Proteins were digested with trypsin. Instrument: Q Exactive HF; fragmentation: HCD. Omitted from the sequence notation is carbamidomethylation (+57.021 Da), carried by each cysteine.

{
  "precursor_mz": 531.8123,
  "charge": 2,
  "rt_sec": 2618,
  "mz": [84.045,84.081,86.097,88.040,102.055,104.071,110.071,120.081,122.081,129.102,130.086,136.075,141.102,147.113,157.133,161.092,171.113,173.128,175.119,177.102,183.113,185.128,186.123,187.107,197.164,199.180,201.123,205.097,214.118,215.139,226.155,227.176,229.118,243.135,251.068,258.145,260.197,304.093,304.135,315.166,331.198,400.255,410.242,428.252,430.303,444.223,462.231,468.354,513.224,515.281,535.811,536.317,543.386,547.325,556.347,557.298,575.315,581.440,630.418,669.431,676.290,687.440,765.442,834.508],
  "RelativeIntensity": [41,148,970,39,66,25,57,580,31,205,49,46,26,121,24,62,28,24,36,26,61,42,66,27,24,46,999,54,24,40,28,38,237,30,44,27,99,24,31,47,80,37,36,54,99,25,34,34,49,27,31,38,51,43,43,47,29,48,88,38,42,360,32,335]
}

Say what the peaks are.
y1 +K 147.113, y2 +I 260.197, y4 +GI 430.303, y5 +I 543.386, y6 +S 630.418, y7 +G 687.440, y8 +F 834.508, b2 +DL 229.118, y1-H2O 129.102, y1-NH3 130.086, y7-H2O 669.431, a1 88.040, a2 201.123, int IG 171.113, int FG-CO 177.102, int II-CO 199.180, int FG 205.097, int II 227.176, int GSI 258.145, int GSIG 315.166, imm. K-NH3 84.081, imm. L/I 86.097, imm. F 120.081

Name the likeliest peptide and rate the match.
DLFGSIGIIK (0.99)

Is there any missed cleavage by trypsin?
No, none.

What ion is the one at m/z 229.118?
Identity of m/z 229.118: b2 - the first 2 residues (DL), charge 1+.